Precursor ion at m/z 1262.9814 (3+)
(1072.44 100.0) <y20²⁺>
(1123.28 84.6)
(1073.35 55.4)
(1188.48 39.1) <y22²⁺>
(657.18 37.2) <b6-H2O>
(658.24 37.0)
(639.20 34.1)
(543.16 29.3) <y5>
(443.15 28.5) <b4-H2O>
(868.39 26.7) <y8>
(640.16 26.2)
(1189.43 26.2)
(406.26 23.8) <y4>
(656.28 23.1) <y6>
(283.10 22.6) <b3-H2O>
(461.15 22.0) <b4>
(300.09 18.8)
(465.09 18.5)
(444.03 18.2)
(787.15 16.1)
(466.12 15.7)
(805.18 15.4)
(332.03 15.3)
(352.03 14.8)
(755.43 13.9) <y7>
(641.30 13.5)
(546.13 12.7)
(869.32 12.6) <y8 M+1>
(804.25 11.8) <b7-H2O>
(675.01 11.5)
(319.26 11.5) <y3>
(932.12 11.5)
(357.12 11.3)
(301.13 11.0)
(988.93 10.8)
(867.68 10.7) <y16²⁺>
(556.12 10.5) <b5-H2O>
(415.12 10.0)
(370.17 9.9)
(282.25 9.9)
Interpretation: ENGC[Carbamidomethyl]LTFLDNTFMTPALQRPLDLGVDIVLHSATK 0.90
Modified residues: carbamidomethylation on C4 | Formula: C167H268N44O52S2 | Monoisotopic mass: 3785.9121 Da | Bond coverage: 10 of 33 | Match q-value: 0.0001 | Protein's organism: Bacillus subtilis | Stretches of unproven order: E1-C4, L5-F12, M13-T14, P15-Q18, R19-D26, A32-K34

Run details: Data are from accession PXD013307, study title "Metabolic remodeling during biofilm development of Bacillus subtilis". Organism of origin: Bacillus subtilis subsp. subtilis NCIB 3610 = ATCC 6051 = DSM 10. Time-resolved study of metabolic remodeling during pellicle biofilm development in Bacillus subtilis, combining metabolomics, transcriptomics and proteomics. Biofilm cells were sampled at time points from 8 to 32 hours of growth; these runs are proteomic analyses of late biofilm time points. Conditions of this sample: strain: NCIB 3610; material: pellicle biofilm cells; time: 28 h. Digestion enzyme: trypsin. Fragmentation was carried out by HCD. MS2 resolution: low (0.5 m/z tolerance).